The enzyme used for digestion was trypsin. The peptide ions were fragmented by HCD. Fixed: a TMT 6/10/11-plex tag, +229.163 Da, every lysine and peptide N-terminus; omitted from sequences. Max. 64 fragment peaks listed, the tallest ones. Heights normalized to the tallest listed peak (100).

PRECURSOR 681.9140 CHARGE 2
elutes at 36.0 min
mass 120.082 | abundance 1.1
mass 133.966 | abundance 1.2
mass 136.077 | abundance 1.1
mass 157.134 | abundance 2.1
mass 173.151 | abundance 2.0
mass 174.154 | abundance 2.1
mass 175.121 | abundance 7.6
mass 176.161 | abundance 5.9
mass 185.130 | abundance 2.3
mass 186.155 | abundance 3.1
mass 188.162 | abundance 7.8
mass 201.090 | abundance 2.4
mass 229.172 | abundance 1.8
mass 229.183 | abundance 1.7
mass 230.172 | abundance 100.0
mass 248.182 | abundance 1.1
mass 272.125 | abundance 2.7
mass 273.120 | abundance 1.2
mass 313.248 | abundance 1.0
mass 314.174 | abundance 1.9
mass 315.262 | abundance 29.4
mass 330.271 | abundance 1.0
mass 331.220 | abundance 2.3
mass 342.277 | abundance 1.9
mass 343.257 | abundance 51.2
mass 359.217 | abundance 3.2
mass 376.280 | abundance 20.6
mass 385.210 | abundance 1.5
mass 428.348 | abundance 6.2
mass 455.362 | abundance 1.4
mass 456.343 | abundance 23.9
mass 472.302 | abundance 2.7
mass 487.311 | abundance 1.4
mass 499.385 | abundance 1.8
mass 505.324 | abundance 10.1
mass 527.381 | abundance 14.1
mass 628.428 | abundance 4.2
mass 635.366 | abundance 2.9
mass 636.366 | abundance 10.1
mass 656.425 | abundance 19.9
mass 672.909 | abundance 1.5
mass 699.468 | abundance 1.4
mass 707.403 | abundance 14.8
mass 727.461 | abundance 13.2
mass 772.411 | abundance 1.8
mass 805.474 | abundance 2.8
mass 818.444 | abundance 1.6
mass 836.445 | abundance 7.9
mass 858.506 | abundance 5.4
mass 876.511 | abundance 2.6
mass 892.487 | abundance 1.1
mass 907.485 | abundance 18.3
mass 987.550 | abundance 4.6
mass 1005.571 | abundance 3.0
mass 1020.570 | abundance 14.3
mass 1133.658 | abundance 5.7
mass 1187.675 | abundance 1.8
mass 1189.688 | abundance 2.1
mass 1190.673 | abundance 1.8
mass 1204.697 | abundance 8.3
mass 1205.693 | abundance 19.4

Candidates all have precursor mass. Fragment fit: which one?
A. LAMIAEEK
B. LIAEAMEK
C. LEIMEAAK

B, peptide LIAEAMEK. In terms of matched b and y ions, the counts are 6 for A, 14 for B and 5 for C.

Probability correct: 99%
What each peak is:
157.13  IA-CO internal
185.13  IA internal
201.09  AE internal
230.17  tag ion
272.13  AEA internal
314.17  IAE internal
315.26  a1
343.26  b1
376.28  y1
385.21  IAEA internal
428.35  a2
456.34  b2
487.31  y2-H2O
499.39  a3
505.32  y2
527.38  b3
628.43  a4
636.37  y3
656.43  b4
672.91  parent-H2O^2
699.47  a5
707.40  y4
727.46  b5
818.44  y5-H2O
836.45  y5
858.51  b6
907.49  y6
987.55  b7
1020.57  y7